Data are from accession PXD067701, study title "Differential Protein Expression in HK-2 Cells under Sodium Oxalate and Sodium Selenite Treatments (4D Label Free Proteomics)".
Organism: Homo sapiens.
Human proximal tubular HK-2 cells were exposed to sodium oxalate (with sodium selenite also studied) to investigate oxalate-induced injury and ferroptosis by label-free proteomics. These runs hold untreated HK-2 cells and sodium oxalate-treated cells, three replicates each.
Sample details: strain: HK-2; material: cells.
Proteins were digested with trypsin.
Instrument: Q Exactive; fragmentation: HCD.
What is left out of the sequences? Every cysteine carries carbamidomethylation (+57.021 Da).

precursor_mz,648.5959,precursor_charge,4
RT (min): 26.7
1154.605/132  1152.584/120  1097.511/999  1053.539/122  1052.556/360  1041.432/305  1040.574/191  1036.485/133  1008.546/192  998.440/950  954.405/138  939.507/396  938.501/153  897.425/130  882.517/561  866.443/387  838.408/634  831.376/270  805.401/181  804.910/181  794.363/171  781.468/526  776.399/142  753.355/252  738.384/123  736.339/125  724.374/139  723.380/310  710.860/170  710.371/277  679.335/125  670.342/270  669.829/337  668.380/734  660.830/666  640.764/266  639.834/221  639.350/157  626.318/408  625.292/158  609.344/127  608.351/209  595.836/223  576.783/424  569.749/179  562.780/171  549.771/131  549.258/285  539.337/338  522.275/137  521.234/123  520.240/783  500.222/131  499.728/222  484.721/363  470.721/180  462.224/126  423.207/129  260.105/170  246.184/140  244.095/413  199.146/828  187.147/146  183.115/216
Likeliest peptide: FSTHESAAHAIVSVNGTTIEGHVVK
Estimated confidence: secure
Mods: none
Monoisotopic mass: 2590.3140 Da
Share of listed intensity explained: 31%
Protein: Nucleolysin TIAR (TIAL1, Q01085)
Position in protein: 247-271
Protein's organism: Homo sapiens
Peak labels: 520.240 (b10²⁺); 668.380 (y6); 660.830 (b13-H2O²⁺); 882.517 (y8); 781.468 (y7); 576.783 (b11²⁺); 626.318 (b12²⁺); 484.721 (b9²⁺); 539.337 (y5); 669.829 (b13²⁺); 831.376 (b8); 246.184 (y2); 423.207 (internal EGHV)